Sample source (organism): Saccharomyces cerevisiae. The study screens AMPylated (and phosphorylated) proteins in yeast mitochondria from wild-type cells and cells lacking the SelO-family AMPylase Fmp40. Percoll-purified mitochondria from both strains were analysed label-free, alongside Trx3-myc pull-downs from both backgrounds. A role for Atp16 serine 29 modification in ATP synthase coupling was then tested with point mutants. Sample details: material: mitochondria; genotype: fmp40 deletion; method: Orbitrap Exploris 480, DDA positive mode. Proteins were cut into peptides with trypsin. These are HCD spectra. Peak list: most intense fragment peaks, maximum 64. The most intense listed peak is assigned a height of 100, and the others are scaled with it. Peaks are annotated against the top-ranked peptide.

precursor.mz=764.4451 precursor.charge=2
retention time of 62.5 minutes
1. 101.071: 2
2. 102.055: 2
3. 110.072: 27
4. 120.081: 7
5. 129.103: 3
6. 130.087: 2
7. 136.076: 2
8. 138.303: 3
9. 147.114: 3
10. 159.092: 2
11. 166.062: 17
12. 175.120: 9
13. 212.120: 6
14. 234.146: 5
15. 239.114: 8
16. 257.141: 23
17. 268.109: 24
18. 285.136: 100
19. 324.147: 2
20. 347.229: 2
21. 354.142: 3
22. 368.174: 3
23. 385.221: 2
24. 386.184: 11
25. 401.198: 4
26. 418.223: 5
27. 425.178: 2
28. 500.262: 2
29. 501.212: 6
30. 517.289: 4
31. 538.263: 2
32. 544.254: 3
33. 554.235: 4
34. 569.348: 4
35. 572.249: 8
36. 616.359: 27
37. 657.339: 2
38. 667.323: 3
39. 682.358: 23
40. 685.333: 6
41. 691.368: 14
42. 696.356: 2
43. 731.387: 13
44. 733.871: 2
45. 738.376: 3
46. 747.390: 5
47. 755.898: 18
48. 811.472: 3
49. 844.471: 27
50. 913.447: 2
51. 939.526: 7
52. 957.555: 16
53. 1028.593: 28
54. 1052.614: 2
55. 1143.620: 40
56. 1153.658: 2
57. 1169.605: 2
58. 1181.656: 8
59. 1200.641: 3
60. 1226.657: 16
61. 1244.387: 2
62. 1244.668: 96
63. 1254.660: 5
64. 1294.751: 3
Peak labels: 101.071 [imm(Q)]; 102.055 [imm(E)]; 129.103 [y1-H2O]; 130.087 [y1-NH3]; 147.114 [y1]; 234.146 [y2]; 347.229 [y3]; 385.221 [b3]; 569.348 [b5]; 811.472 [b7]; 939.526 [b8]; 1052.614 [b9]; 1153.658 [a10]; 1181.656 [b10]; 1294.751 [b11]
Leading candidate: RIDAIIEQLELSK
Chance of being right: 90%
Chemical formula: C67H118N18O22 | Error: +5.8 ppm | Intensity explained: 7% | Cleavages seen: 8 of 12 | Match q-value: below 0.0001 | Protein match: Presequence protease, mitochondrial (CYM1, P32898) | Residues whose order the peaks leave open: R1-D3, A4-I5, I6-E7